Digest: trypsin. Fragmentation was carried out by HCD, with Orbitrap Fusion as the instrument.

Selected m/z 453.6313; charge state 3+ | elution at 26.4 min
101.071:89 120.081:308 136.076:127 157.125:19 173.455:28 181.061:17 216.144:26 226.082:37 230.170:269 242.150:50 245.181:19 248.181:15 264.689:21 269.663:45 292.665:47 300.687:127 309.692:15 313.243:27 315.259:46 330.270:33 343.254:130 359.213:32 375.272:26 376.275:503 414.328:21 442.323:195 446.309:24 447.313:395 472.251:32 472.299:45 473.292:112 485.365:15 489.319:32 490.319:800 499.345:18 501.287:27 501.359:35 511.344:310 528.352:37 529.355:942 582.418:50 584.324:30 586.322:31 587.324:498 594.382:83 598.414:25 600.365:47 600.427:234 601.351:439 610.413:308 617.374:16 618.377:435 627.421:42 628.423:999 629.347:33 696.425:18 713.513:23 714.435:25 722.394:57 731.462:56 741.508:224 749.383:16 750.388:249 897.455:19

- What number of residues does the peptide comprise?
  8 residues long.

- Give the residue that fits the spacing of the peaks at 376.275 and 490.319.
  Gap: 114.044 | Match: asparagine (N) | Residue mass: 114.043

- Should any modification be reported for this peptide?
  Yes, the peptide bears a TMT 6/10/11-plex tag on the N-terminus and a TMT 6/10/11-plex tag on K8.

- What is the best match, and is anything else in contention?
    [+229.1629]-LVSVLQNK[+229.1629] (prob. 99%)

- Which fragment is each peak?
  - imm(Q), 101.07
- whole tag, 230.17
- int. LQ, 242.15
- y3²⁺, 309.69
- a1, 315.26
- b1, 343.25
- y1, 376.28
- a2, 414.33
- b2, 442.32
- y2-NH3, 473.29
- y2, 490.32
- a3, 501.36
- b3-H2O, 511.34
- b3, 529.36
- y3-H2O, 600.37
- a4, 600.43
- y3-NH3, 601.35
- b4-H2O, 610.41
- y3, 618.38
- b4, 628.42
- a5, 713.51
- y4-NH3, 714.44
- y4, 731.46
- b5, 741.51

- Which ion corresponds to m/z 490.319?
  What appears at m/z 490.319 is y2, namely the last 2 residues (NK), charge 1+.